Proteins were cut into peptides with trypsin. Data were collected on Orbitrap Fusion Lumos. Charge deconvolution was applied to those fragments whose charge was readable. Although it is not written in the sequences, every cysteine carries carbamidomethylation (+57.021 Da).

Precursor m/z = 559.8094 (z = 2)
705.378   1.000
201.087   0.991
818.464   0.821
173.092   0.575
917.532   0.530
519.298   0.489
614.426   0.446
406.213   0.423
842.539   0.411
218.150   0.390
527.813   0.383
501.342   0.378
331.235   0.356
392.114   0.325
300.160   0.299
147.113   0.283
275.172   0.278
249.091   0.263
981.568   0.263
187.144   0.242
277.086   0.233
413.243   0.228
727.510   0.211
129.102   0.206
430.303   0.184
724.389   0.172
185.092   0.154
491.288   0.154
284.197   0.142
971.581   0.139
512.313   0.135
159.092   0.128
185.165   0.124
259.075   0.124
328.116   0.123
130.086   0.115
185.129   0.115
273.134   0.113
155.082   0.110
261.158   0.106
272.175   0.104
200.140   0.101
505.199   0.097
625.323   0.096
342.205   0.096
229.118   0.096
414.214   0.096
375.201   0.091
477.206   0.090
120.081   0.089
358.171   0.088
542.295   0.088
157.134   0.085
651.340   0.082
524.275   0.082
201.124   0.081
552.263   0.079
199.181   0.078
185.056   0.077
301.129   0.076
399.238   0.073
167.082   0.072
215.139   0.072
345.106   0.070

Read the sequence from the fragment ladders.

In neutral form, the 2+ precursor at m/z 559.8094 has a mass of 1117.604 Da.

y-ion ladder, read starting at the C-terminus, from H2O plus a proton (19.018):
y1 147.113: +128.095 = K
y2 218.150: +71.037 = A
y3 331.235: +113.085 = L/I
y4 430.303: +99.068 = V
y5 501.342: +71.039 = A
y6 614.426: +113.084 = L/I
y7 727.510: +113.084 = L/I
y8 842.539: +115.029 = D
y9 971.581: +129.042 = E
From the last y ion to the intact peptide (MH+): 147.03 = M(+15.99)

b ions read from the N-terminal end; the starting point is a proton (1.007):
b2 277.086: +276.079 = a gap, perhaps E + M(+15.99)
b3 392.114: +115.028 = D
b4 505.199: +113.085 = L/I

Answer: the peptide is M(+15.99)EDILAVLAK, with calculated mass 1117.605 Da. Note that the steps do not separate L from I.

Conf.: 99%
Fragment assignments: 129.102: y1-H2O; 130.086: y1-NH3; 147.113: y1; 200.140: y2-H2O; 201.124: y2-NH3; 218.150: y2; 249.091: a2; 259.075: b2-H2O; 277.086: b2; 284.197: internal-LAV; 328.116: b3-CH4SO; 331.235: y3; 342.205: internal-DIL; 392.114: b3; 413.243: internal-DILA; 430.303: y4; 477.206: a4; 501.342: y5; 505.199: b4; 527.813: prec-CH4SO++; 614.426: y6; 625.323: b6-CH4SO; 724.389: b7-CH4SO; 727.510: y7; 842.539: y8; 971.581: y9